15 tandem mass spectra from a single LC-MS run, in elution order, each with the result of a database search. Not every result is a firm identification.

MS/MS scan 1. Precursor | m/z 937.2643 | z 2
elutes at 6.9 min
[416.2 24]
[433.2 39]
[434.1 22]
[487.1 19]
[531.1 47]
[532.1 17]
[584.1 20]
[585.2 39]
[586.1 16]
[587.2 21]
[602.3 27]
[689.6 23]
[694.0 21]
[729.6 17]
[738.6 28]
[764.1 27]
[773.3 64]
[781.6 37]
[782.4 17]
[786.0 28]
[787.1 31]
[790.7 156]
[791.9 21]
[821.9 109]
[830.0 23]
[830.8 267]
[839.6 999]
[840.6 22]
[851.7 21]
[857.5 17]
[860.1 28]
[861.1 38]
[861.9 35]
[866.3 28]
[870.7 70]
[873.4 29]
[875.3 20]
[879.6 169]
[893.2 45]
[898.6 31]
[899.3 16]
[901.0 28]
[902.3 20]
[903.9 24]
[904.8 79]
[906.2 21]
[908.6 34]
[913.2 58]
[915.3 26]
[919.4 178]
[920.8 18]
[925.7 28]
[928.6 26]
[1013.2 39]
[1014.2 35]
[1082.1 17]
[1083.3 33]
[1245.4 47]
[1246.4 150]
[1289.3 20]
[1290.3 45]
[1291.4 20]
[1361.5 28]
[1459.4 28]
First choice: (+229.16)-EQDS(+79.97)DES(+79.97)YDDS(+79.97)D
Confidence: 80%
Other candidates: anything else, 20%
Ions assigned:
416.2,y3+
433.2,y4-H3PO4+
531.1,y4+
532.1,y4+ iso1
585.2,b3-NH3+
586.1,b3-NH3+ iso1
602.3,b3+
694.0,y5+
861.1,y6+
866.3,b5-H2O+
915.3,b6-H3PO4+
1013.2,b6+
1245.4,b8-H3PO4+
1289.3,y10-H3PO4+

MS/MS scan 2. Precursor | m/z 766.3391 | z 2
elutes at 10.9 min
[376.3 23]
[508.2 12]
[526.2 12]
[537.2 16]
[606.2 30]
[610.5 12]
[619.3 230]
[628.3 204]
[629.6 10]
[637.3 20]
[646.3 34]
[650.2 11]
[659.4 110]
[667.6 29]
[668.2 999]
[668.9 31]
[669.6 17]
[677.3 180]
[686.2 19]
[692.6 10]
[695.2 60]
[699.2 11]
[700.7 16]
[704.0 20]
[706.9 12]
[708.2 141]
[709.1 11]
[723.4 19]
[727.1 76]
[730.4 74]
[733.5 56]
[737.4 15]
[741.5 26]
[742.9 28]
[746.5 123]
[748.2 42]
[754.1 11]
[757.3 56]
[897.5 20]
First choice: (+229.16)-S(+79.97)AS(+79.97)S(+79.97)PRTK(+229.16)
Confidence: 70%
Other candidates: anything else, 30%
Ions assigned:
376.3,y1+
537.2,b3-H3PO4+
704.0,b4-H3PO4+
730.4,y4+
757.3,precursor-H2O++

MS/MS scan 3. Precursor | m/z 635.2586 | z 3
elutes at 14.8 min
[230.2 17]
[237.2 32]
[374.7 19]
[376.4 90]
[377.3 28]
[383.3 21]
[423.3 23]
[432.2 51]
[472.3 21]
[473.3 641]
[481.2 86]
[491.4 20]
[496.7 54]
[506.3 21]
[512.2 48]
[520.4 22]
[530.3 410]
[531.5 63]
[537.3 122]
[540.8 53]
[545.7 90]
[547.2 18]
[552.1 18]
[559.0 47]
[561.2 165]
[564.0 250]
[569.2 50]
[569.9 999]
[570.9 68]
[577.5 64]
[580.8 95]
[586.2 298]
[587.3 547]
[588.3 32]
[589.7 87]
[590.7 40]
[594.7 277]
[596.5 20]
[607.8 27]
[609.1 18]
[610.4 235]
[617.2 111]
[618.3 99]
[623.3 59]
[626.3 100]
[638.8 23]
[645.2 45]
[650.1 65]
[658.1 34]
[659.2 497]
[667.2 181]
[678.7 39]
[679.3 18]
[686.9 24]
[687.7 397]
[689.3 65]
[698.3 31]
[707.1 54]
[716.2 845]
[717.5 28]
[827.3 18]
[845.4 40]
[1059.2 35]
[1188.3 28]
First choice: (+229.16)-RGS(+79.97)S(+79.97)S(+79.97)DEEGGPK(+229.16)
Confidence: 90%
Ions assigned:
237.2,y2++
376.4,y1+
377.3,y1+ iso1
423.3,y6++
473.3,y2+
481.2,b6-H3PO4++ or y7++
530.3,y3+
545.7,b7-H3PO4++
564.0,y8++
569.2,y4-H2O+
587.3,y4+
588.3,y4+ iso1
594.7,b7++
610.4,b3+ or b8-H3PO4++
659.2,b8++
667.2,b10-H3PO4++
679.3,b4-H3PO4+
687.7,b9++
698.3,y5-H2O+
716.2,b10++ or y5+
845.4,y6+
1059.2,b6+
1188.3,b7+

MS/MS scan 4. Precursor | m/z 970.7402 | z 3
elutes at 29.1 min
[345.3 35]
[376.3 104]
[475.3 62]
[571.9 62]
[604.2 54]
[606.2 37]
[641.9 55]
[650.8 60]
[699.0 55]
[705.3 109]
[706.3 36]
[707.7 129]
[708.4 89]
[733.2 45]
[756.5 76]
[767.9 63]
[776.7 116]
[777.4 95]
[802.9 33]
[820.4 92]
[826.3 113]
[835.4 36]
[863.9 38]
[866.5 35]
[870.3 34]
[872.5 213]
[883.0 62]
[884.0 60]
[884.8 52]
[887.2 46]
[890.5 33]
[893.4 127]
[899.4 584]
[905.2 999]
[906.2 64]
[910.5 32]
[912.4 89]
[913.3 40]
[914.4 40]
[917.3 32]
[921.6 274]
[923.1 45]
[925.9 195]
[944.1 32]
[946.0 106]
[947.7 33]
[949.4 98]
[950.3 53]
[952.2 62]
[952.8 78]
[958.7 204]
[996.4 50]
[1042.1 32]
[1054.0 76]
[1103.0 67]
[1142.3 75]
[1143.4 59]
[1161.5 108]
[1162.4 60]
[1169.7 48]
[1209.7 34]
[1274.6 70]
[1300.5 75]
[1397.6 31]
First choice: (+229.16)-DQHTDSTQSANS(+79.97)S(+79.97)PDEDTEVK(+229.16) isolated at M+1
Confidence: 80%
Other candidates: (+229.16)-DQHTDSTQS(+79.97)ANSS(+79.97)PDEDTEVK(+229.16) isolated at M+1, 15%
The fragments leave the site open.
Ions assigned for the leading candidate:
376.3,y1+
475.3,y2+
604.2,y3+
650.8,b10++
705.3,y4+
706.3,y4+ iso1
707.7,b11++
820.4,y5+
826.3,b5+
835.4,y13-H3PO4++
899.4,y14-H3PO4++
949.4,y6+
950.3,y6+ iso1
1054.0,b17-H3PO4++
1103.0,b17++
1142.3,b8+
1161.5,y8+
1162.4,y8+ iso1
1300.5,b10+

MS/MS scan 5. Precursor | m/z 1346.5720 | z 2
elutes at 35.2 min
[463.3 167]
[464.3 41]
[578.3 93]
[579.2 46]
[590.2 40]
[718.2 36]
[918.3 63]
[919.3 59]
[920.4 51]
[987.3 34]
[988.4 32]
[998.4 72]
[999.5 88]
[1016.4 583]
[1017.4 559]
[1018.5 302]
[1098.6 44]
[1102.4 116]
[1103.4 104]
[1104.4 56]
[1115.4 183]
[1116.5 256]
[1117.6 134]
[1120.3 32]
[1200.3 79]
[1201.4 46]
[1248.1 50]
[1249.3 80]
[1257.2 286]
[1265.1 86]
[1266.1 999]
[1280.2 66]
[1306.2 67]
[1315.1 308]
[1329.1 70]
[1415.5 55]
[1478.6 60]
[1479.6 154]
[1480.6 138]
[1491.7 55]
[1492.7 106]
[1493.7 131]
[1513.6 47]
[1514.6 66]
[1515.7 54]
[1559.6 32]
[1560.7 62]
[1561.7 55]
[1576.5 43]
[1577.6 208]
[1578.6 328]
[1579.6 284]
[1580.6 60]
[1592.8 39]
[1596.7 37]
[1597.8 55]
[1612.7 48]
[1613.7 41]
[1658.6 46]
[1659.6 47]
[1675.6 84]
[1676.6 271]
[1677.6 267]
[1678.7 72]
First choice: (+229.16)-GSSEQAES(+79.97)DNM(+15.99)DVPPEDDSK(+229.16) isolated at M+1
Confidence: 50%
Other candidates: (+229.16)-GSSEQAES(+79.97)DN(+0.98)M(+15.99)DVPPEDDSK(+229.16), 30%; anything else, 20%
The extra dalton could be deamidation or an isotope peak.
Ions assigned for the leading candidate:
463.3,y2+
464.3,y2+ iso1
578.3,y3+
579.2,y3+ iso1
590.2,b4+
718.2,b5+
918.3,b7+
998.4,y7-H2O+
999.5,y7-NH3+
1016.4,y7+
1102.4,b9-H3PO4+
1115.4,y8+
1478.6,b12-H3PO4+
1491.7,y11+
1559.6,b12-NH3+
1576.5,b12+
1577.6,b13-H3PO4+
1658.6,b13-NH3+
1659.6,b13-NH3+ iso1
1675.6,b13+

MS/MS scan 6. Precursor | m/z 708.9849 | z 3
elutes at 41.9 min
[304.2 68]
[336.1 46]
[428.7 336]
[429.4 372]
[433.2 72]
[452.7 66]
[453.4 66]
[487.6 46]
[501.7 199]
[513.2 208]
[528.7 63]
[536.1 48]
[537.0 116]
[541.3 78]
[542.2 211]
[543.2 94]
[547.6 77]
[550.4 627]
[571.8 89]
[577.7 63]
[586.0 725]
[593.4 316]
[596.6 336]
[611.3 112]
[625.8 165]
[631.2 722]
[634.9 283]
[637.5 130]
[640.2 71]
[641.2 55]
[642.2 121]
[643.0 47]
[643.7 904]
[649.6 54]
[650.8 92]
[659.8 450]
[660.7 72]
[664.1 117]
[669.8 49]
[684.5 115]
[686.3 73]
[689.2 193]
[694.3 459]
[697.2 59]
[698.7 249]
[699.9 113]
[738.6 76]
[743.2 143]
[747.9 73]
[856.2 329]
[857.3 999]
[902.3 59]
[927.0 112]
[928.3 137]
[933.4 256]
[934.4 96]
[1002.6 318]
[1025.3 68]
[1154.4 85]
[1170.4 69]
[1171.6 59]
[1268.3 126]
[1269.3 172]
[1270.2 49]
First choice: (+229.16)-T(+79.97)QTPPVS(+79.97)PAPQ(+0.98)PTEER
Confidence: 70%
Other candidates: anything else, 30%
Ions assigned:
304.2,y2+
429.4,y7++
433.2,y3+
513.2,y9++
542.2,b3-H3PO4+
543.2,b3-H3PO4+ iso1
547.6,y10-H3PO4++
550.4,b8-H3PO4++
586.0,b9-H3PO4++
596.6,y10++
625.8,b9-H2O++
631.2,y5+
634.9,b9++
640.2,b3+
698.7,b11-H3PO4++
743.2,y13++ or y6-NH3+
857.3,y7+
902.3,b14-H2O++
927.0,b15-H3PO4++
928.3,y8+
933.4,b6+
934.4,b6+ iso1
1025.3,y9+
1170.4,b9-H3PO4+
1171.6,b9-H3PO4+ iso1
1268.3,b9+

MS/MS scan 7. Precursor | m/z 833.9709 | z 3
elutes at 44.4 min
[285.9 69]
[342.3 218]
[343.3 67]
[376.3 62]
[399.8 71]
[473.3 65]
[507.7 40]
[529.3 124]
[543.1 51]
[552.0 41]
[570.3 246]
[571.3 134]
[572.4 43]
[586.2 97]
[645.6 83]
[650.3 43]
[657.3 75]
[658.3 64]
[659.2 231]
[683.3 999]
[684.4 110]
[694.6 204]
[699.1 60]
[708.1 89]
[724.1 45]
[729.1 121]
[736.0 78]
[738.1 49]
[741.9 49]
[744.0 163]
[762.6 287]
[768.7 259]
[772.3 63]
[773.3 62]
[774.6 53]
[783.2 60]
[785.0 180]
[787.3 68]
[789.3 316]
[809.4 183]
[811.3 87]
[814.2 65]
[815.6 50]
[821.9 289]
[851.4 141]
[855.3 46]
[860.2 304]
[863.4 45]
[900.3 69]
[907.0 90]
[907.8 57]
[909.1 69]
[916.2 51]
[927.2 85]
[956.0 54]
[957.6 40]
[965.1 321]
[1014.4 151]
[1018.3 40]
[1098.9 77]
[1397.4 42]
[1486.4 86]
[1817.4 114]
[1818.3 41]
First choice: (+229.16)-LPS(+79.97)DT(+79.97)DDS(+79.97)DASEDPGPGAER
Confidence: 95%
Ions assigned:
342.3,y7++
399.8,y8++
507.7,y10++
529.3,y5+
543.1,y11++
586.2,y6+
659.2,b9-H3PO4++
683.3,y7+
694.6,b10-H3PO4++
708.1,b9++
738.1,b11-H3PO4++
741.9,y14++
744.0,b10++
787.3,b11++
860.2,b13-H3PO4++
900.3,b13-H2O++
927.2,y9+
1014.4,y10+
1018.3,b6+
1098.9,b18++
1397.4,b9-H2O+
1486.4,b10+
1817.4,b13+
1818.3,b13+ iso1

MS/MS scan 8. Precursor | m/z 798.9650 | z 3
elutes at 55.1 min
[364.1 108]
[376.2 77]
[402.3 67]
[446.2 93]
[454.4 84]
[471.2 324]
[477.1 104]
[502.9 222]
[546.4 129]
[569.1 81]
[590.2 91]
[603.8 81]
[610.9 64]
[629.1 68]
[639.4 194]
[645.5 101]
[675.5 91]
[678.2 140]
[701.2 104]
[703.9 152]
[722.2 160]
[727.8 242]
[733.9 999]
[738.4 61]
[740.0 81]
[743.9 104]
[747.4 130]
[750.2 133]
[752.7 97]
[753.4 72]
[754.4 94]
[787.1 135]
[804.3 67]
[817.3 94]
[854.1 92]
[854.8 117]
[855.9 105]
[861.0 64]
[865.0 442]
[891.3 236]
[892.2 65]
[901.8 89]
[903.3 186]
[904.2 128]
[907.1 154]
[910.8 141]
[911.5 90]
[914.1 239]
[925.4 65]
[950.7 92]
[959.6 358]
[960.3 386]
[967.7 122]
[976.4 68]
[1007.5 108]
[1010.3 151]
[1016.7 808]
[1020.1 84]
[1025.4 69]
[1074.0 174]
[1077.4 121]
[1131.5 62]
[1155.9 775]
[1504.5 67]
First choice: (+229.16)-M(+15.99)ESEGGADDS(+79.97)AEEGDLLDDD
Confidence: 90%
Ions assigned:
364.1,y3+
477.1,y4+
590.2,y5+
603.8,b10-H3PO4++
639.4,b11-H3PO4++
703.9,b12-H3PO4++
722.2,b4+
752.7,b12++
817.3,b13++
854.1,b15-H3PO4++
891.3,y8+
892.2,y8+ iso1
903.3,b15++
910.8,b16-H3PO4++
960.3,b16++
967.7,b17-H3PO4++
1007.5,b17-H2O++
1016.7,b17++
1020.1,y9+
1025.4,b18-H3PO4++
1074.0,b18++
1131.5,b19++
1504.5,b12+

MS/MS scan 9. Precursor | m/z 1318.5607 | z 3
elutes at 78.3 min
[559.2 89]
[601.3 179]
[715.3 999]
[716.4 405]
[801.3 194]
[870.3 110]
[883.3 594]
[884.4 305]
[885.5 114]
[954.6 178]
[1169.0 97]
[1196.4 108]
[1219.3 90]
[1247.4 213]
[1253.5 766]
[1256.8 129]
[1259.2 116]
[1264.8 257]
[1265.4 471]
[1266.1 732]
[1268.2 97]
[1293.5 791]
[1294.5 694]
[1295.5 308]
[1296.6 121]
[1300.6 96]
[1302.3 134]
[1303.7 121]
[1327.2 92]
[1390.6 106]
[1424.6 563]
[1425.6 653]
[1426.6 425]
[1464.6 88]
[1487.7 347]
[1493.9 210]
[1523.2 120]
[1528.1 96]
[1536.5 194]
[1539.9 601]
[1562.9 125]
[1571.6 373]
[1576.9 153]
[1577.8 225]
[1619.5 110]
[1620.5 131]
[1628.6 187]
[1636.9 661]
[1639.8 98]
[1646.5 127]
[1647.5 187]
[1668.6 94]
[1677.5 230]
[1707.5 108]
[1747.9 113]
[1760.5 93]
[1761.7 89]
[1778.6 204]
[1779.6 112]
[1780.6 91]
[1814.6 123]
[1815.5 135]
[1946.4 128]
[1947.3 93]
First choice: (+229.16)-EAELES(+79.97)PEVMPEEEDEDDEDGGEEAPAPGGAGK(+229.16) isolated at M+1
Confidence: 90%
Ions assigned:
559.2,b3+
601.3,y5-NH3+
715.3,y6+
716.4,y6+ iso1
801.3,b5+
870.3,b6-H3PO4+
883.3,y8+
884.4,y8+ iso1
954.6,y9+
1247.4,b19-H2O++
1264.8,y23++ or b20-H3PO4++
1293.5,b9+
1294.5,b9+ iso1
1424.6,b10+
1576.9,y28++
1619.5,b27++ or b28-H3PO4++
1647.5,b29-H3PO4++
1668.6,y16-NH3+ or b28++
1760.5,b31++

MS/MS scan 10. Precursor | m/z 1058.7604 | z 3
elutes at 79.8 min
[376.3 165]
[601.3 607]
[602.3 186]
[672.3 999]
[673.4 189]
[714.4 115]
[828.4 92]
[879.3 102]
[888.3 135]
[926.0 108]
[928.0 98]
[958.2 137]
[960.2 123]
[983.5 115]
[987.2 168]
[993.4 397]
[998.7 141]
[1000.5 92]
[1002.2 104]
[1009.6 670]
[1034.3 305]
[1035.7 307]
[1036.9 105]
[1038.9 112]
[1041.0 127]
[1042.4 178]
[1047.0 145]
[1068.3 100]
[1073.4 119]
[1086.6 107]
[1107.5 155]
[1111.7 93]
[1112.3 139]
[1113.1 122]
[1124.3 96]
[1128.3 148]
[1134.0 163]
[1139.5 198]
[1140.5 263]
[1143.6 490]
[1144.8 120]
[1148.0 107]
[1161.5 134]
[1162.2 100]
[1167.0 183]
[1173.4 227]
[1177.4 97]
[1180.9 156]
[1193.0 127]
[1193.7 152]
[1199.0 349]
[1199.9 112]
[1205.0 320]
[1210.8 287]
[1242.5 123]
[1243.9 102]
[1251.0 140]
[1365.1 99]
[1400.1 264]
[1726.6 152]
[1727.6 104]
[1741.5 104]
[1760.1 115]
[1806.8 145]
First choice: (+229.16)-DEGS(+79.97)EVES(+79.97)EMDEELDDSSEPQAK(+229.16) isolated at M+1
Confidence: 60%
Other candidates: anything else, 40%
Ions assigned:
376.3,y1+
672.3,y4+
673.4,y4+ iso1
828.4,b6-H3PO4+
879.3,b13-H3PO4++
888.3,y6+
993.4,b15-H3PO4++
1042.4,b15++
1124.3,b8-H3PO4+ or y17++
1143.6,b17++
1242.5,b19-H2O++
1251.0,b20-H3PO4++
1726.6,b12+
1727.6,b12+ iso1

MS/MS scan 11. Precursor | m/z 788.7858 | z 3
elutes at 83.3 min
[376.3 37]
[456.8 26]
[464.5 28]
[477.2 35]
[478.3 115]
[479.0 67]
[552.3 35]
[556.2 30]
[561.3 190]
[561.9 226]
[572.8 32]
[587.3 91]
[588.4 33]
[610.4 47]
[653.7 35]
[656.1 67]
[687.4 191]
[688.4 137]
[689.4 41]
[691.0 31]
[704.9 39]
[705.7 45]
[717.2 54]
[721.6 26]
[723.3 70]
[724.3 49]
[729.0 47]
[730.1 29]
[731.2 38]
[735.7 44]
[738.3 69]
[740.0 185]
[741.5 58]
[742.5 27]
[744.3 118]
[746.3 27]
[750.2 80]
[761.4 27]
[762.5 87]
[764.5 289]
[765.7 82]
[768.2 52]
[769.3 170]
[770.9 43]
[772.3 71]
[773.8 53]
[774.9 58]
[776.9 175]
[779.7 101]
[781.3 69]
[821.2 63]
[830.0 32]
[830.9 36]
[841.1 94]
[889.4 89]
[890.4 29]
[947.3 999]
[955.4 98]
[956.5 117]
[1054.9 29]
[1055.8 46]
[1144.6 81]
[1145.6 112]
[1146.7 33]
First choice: (+229.16)-K(+229.16)PGLTPS(+79.97)PSATTPLTK(+229.16) isolated at M+1
Confidence: 98%
Ions assigned:
376.3,y1+
477.2,y2+
478.3,b5++
561.3,b7-H3PO4++
572.8,y9++
587.3,b1+
588.4,b1+ iso1
687.4,y4+
704.9,y11++
741.5,b3+
742.5,b3+ iso1
889.4,y6+
890.4,y6+ iso1
955.4,b5+
1144.6,y9+

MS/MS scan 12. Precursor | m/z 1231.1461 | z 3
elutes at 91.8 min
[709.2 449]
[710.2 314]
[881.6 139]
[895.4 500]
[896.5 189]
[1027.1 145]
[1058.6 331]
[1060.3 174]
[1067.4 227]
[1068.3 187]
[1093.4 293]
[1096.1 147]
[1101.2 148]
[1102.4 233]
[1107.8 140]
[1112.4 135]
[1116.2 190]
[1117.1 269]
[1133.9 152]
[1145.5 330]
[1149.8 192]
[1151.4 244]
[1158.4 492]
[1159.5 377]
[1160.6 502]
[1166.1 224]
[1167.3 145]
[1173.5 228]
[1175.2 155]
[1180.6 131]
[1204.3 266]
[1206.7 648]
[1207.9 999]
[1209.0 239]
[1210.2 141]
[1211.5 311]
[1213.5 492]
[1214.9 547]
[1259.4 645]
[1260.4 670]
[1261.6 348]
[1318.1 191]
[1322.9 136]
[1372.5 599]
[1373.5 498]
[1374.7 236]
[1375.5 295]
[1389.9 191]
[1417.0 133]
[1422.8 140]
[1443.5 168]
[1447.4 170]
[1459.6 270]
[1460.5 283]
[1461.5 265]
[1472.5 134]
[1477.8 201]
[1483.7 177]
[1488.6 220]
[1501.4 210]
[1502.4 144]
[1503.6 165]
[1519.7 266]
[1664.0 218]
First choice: (+229.16)-S(+79.97)SSEDDDLDVES(+79.97)DFDDASINSYSVSDGSTSR isolated at M+1
Confidence: 25%
Other candidates: (+229.16)-SSS(+79.97)EDDDLDVES(+79.97)DFDDASINSYSVSDGSTSR isolated at M+1, 15%; (+229.16)-SS(+79.97)SEDDDLDVES(+79.97)DFDDASINSYSVSDGSTSR isolated at M+1, 15%; (+229.16)-SS(+79.97)S(+79.97)EDDDLDVESDFDDASINSYSVSDGSTSR isolated at M+1, 10%; anything else, 35%
The fragments leave the site open.
Ions assigned for the leading candidate:
709.2,y7+
895.4,y9+
896.5,y9+ iso1
1058.6,y10+
1060.3,b8-H3PO4+
1067.4,b17-H3PO4++
1116.2,b17++
1145.5,y11+
1158.4,b8+
1159.5,b8+ iso1
1259.4,y12+
1372.5,y13+ or b10+
1459.6,y14+
1460.5,y14+ iso1
1501.4,b11+
1502.4,b11+ iso1

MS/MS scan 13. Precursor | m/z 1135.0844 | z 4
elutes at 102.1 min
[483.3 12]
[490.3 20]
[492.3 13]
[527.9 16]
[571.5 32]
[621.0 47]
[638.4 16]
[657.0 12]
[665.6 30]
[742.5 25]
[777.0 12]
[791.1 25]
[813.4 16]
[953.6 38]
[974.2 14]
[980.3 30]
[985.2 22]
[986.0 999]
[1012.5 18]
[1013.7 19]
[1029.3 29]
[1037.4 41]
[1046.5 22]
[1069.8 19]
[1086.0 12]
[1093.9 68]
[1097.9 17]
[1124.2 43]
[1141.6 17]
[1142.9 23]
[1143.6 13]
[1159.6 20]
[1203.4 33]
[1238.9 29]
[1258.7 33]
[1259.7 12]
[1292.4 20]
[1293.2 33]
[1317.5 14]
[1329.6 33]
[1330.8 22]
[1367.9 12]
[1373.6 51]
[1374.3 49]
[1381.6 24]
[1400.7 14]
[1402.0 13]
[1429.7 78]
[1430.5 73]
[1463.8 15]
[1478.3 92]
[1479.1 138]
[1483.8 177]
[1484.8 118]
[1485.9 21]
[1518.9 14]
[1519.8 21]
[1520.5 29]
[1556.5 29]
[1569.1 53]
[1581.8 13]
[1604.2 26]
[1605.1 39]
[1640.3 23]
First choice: (+229.16)-IFPPETSASVAAT(+79.97)PPPSTASAPAAVN(+0.98)SSASADK(+229.16)PLSNMK(+229.16) isolated at M+1
Confidence: 80%
Other candidates: (+229.16)-IFPPETSASVAAT(+79.97)PPPSTASAPAAVNSSASADK(+229.16)PLSN(+0.98)MK(+229.16) isolated at M+1, 5%
Ions assigned for the leading candidate:
953.6,y25+++
986.0,y26+++
1124.2,y18++
1203.4,y20++
1329.6,b11+
1330.8,b11+ iso1
1373.6,y8-NH3+
1429.7,y25++
1478.3,y26++
1483.8,b13-H3PO4+
1484.8,b13-H3PO4+ iso1
1519.8,y27-H3PO4++
1604.2,y28++

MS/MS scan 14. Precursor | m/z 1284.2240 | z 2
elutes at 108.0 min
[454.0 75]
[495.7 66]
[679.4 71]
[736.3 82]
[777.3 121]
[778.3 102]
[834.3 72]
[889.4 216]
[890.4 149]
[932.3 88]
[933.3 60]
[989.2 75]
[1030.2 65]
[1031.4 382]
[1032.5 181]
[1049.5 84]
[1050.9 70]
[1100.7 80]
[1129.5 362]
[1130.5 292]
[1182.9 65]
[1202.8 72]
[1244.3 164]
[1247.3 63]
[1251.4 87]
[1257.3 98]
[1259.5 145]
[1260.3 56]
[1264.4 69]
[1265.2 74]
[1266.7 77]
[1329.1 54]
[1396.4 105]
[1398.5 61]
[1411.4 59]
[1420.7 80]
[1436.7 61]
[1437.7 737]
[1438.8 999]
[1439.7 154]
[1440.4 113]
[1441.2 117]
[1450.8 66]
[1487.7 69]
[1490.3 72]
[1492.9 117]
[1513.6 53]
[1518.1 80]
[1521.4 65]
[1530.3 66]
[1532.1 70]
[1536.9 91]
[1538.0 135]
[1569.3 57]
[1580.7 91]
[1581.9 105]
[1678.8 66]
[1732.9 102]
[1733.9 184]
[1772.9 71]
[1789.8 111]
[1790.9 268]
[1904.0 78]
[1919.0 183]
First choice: (+229.16)-GS(+79.97)PLLGPVVPGPSPIPSVTEK(+229.16) isolated at M+1
Confidence: 65%
Other candidates: anything else, 35%
Ions assigned:
454.0,b2+
679.4,b5-H3PO4+
736.3,b6-H3PO4+
777.3,b5+
834.3,b6+
889.4,y6+
890.4,y6+ iso1
1031.4,b9-H3PO4+
1032.5,b9-H3PO4+ iso1
1129.5,b9+
1130.5,b9+ iso1
1266.7,y10-NH3+
1420.7,y12-NH3+
1437.7,y12+
1536.9,y13+
1732.9,y15+
1772.9,y16-NH3+
1789.8,y16+

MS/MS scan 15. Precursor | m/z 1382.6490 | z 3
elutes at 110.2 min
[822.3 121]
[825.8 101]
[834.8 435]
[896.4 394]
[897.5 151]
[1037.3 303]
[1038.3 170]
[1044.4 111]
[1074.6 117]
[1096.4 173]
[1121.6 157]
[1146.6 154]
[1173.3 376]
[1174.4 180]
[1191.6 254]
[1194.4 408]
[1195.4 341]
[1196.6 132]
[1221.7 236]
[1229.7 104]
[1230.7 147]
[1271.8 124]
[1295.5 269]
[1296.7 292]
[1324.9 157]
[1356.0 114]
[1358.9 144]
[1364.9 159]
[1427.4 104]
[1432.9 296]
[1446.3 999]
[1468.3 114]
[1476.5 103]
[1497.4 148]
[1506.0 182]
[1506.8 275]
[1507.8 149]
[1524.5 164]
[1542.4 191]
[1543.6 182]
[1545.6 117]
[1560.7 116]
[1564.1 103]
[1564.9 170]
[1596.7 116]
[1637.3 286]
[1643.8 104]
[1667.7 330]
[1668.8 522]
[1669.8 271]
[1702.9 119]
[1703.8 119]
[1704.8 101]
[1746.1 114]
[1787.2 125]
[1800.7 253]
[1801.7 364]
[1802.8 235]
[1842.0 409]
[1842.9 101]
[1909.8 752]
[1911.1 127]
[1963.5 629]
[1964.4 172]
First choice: (+229.16)-GQYYGGS(+79.97)LPNVNQIGSGTM(+15.99)DLPFQTPFQSSGLDTSR isolated at M+1
Confidence: 35%
Other candidates: (+229.16)-GQYYGGSLPNVNQIGS(+79.97)GTM(+15.99)DLPFQTPFQSSGLDTSR isolated at M+1, 30%; (+229.16)-GQYYGGSLPNVNQIGSGT(+79.97)M(+15.99)DLPFQTPFQSSGLDTSR isolated at M+1, 10%; anything else, 25%
The fragments leave the site open.
Ions assigned for the leading candidate:
822.3,y8+
834.8,y15++
1037.3,b8-H3PO4+
1038.3,b8-H3PO4+ iso1
1173.3,y22++
1194.4,y11+
1195.4,y11+ iso1
1229.7,y23++
1295.5,y12+
1427.4,b25-H3PO4++ or b11-H2O+
1476.5,b25++
1506.0,y28++
1524.5,b26++
1596.7,y30-H3PO4++
1667.7,y15+
1702.9,y32++
1800.7,b14+

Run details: Sample source (organism): Homo sapiens. Sample conditions: strain: HEK293T; material: cells; extract: phosphopeptide enrichment (Fe-NTA); fraction: 1. Protease for the digest: trypsin. MS/MS on Orbitrap Fusion Lumos, fragmentation by CID. Fragments were measured at unit resolution, so match them within 0.5 m/z.